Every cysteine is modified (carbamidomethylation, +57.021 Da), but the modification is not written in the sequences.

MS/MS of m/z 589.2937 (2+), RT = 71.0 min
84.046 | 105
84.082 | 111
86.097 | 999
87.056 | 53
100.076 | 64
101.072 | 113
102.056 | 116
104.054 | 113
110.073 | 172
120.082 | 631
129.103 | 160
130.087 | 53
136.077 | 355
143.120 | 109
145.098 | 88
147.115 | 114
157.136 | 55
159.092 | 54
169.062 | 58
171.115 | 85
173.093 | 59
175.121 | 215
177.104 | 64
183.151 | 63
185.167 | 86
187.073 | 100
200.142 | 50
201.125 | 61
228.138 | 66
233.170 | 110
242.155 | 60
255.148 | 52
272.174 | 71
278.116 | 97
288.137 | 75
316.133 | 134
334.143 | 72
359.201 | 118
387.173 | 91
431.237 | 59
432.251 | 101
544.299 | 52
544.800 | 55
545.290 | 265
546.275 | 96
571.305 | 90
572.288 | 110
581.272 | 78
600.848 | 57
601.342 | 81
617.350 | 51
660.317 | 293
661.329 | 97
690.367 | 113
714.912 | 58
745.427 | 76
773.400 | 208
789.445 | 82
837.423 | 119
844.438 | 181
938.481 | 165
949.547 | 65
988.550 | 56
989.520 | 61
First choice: EGFALDWSPR (prob. 99%)
Elemental formula: C54H76N14O16
Mass error: +14.0 ppm
Explained intensity: 46%
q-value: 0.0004
From protein: Glutamate-rich WD repeat-containing protein 1 (GRWD1, Q9BQ67)
Protein positions: 216-225
Species: Homo sapiens
Specificity: one end was not made by the enzyme
Explained peaks: 86.097 imm. L/I | 120.082 imm. F | 660.317 y5 | 545.290 y4 | 175.121 y1 | 773.400 y6 | 844.438 y7 | 316.133 b3-H2O | 102.056 a1 | 84.046 imm. E-H2O | 187.073 b2 | 387.173 b4-H2O | 334.143 b3 | 272.174 y2 | 169.062 b2-H2O | 159.092 imm. W | 255.148 y2-NH3

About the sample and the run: The sample under study is from Homo sapiens. Conditions of this sample: strain: HK-2; material: cells. The digestion used trypsin. Instrument and fragmentation method: Q Exactive, HCD.